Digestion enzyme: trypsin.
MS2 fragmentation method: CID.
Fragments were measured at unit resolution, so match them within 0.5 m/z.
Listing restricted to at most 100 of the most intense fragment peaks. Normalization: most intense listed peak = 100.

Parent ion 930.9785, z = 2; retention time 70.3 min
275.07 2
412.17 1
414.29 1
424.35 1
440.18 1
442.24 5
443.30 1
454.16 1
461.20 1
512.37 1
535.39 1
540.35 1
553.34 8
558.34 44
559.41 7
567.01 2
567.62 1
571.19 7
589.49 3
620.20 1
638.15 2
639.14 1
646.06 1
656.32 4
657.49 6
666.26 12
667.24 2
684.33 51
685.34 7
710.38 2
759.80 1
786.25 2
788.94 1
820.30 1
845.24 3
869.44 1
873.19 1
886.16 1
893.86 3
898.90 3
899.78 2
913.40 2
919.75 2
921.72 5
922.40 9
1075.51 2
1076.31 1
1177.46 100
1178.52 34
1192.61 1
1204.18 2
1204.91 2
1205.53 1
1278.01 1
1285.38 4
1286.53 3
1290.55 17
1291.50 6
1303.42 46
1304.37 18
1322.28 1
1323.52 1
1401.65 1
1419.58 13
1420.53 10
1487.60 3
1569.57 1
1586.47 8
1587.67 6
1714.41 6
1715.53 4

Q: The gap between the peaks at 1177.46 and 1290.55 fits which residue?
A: Spacing 113.09 -> leucine or isoleucine (L/I), residue mass 113.08.

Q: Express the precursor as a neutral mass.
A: The value is 1859.942 Da, the product of (m/z − 1.00728) and 2.

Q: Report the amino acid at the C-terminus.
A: That is lysine (K).

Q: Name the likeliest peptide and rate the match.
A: GDLGVEIPFM(+15.99)EVPSVQK
Match probability: 99%
Alternatives: n/a

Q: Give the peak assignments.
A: y10 = 1177.46; b7 = 684.33; b12 = 1303.42; y5 = 558.34; y10 13C = 1178.52; b12 13C = 1304.37; y11 = 1290.55; y12 = 1419.58; b7-H2O = 666.26; y12 13C = 1420.53; b15 = 1586.47; b6-H2O = 553.34; b7 13C = 685.34; y5 13C = 559.41; b6 = 571.19; y11 13C = 1291.50; b15 13C = 1587.67; y6 = 657.49; p-H2O(2+) = 921.72; b5 = 442.24; b12-H2O = 1285.38; a7 = 656.32; b12-H2O 13C = 1286.53; y10(2+) = 589.49; b14 = 1487.60; y7 = 786.25; b10 = 1075.51; y2 = 275.07; b7-H2O 13C = 667.24; b5 13C = 443.30; b10 13C = 1076.31

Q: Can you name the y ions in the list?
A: y2, y5, y6, y7, y10, y11 and y12.

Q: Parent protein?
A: Pyruvate kinase (SAMN02745229_03024, A0A1M6ASV9, Butyrivibrio fibrisolvens), residues 243 to 259.

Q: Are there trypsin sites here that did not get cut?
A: No missed cleavages.

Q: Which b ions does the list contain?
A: b5, b6, b7, b10, b12, b14 and b15.